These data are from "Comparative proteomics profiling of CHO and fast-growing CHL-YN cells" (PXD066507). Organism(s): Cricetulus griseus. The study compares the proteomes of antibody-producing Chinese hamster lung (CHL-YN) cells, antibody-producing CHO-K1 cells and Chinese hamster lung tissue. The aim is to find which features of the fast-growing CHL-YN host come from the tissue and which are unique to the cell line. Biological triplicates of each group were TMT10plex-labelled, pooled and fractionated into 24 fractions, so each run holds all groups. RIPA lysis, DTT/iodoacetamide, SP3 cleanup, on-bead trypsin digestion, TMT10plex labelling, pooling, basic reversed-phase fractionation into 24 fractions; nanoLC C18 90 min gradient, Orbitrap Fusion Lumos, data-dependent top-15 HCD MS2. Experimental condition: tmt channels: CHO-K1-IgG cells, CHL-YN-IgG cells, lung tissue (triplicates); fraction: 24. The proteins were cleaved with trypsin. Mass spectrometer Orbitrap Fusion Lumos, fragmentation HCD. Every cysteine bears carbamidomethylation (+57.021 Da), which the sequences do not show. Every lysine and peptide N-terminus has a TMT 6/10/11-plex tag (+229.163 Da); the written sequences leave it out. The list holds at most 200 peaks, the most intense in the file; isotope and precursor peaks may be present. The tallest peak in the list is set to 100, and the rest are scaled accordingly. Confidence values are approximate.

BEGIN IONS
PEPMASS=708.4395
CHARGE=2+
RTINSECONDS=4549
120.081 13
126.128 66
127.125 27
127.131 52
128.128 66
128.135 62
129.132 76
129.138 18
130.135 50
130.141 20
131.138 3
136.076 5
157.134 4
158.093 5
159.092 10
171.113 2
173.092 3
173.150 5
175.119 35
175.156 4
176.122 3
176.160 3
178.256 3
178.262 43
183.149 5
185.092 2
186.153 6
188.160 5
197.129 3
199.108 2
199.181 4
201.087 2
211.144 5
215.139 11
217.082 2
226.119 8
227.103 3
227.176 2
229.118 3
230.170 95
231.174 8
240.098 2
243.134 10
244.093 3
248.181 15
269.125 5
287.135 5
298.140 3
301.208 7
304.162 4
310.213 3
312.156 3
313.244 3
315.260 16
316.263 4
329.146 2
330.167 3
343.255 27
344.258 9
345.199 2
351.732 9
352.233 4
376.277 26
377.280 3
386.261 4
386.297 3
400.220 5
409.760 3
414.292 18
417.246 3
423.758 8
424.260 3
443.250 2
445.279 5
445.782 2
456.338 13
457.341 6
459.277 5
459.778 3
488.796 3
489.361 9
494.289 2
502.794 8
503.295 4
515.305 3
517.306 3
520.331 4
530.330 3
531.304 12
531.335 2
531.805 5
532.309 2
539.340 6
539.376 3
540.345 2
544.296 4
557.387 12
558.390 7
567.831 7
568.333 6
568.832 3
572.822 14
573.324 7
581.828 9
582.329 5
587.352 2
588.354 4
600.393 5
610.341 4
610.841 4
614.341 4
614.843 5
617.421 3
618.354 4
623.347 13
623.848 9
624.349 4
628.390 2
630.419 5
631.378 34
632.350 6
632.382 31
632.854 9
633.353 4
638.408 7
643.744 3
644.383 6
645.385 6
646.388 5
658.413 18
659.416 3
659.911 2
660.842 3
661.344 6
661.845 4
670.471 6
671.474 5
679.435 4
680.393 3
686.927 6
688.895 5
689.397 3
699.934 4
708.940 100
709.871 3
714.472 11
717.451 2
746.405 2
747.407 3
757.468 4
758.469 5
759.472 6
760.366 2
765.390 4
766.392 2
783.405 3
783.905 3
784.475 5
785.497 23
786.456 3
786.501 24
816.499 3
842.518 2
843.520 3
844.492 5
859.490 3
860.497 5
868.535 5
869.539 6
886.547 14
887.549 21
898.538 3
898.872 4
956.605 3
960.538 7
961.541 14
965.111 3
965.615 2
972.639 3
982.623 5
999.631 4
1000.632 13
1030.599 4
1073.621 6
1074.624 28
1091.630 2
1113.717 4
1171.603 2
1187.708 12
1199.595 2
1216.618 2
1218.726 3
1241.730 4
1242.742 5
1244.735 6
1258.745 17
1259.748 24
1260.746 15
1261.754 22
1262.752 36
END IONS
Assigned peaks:
175.12	y_1 +R
304.16	y_2 +E
417.25	y_3 +L
530.33	y_4 +L
631.38	y_5 +T
746.41	y_6 +D
859.49	y_7 +L
960.54	y_8 +T
1073.62	y_9 +L
343.26	b_1 +L
456.34	b_2 +L
557.39	b_3 +T
670.47	b_4 +L
785.50	b_5 +D
886.55	b_6 +T
999.63	b_7 +L
158.09	y_1-NH3
287.14	y_2-NH3
400.22	y_3-NH3
539.38	b_3-H2O
868.54	b_6-H2O
315.26	a_1
312.16	internal-TLD-H2O
330.17	internal-TLD
443.25	internal-LTLD
230.17	whole tag
126.13	reporter
127.13	reporter
127.13	reporter
128.13	reporter
128.14	reporter
129.13	reporter
129.14	reporter
130.14	reporter
130.14	reporter
131.14	reporter
176.12	y_1 iso1
231.17	whole tag iso1
316.26	a_1 iso1
344.26	b_1 iso1
457.34	b_2 iso1
558.39	b_3 iso1
786.50	b_5 iso1
Interpretation: LLTLDTLLER 0.99
Modified residues: only the fixed ones
Elemental formula: C61[13C]4H115N14[15N]O19
Calculated monoisotopic mass: 1414.8598 Da
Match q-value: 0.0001
Precursor neutral mass: 1414.864 Da